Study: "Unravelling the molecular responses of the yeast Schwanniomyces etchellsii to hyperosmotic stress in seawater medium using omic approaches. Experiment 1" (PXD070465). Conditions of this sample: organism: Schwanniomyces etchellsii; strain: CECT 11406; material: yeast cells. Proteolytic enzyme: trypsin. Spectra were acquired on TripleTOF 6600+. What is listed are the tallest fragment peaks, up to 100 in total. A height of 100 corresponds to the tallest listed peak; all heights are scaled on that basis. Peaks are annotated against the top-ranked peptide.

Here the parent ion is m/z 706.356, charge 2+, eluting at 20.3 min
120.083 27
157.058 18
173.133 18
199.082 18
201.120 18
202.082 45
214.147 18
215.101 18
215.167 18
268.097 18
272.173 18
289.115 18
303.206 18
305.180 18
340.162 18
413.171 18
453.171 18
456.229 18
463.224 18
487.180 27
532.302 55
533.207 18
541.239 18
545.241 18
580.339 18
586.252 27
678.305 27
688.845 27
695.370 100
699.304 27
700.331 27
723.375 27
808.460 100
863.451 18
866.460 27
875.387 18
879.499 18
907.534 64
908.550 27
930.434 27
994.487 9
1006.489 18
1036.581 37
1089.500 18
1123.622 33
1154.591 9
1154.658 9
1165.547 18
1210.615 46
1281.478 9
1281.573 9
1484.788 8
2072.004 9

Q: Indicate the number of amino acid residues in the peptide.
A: Length: 13 residues.

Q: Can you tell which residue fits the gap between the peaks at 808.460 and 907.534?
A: Between the peaks lies a gap of 99.074, matching valine (V), for which the residue mass is 99.068.

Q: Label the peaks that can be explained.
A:
305.180: y3 +TGK
532.302: y5 +NI
695.370: y6 +Y
808.460: y7 +L
907.534: y8 +V
1036.581: y9 +E
1123.622: y10 +S
1210.615: y11 +S
202.082: b2 +SN
289.115: b3 +S
487.180: b5-H2O
586.252: b6-H2O
1089.500: b10-H2O

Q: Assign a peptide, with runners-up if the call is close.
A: SNSSEVLYNITGK (confident, 99%)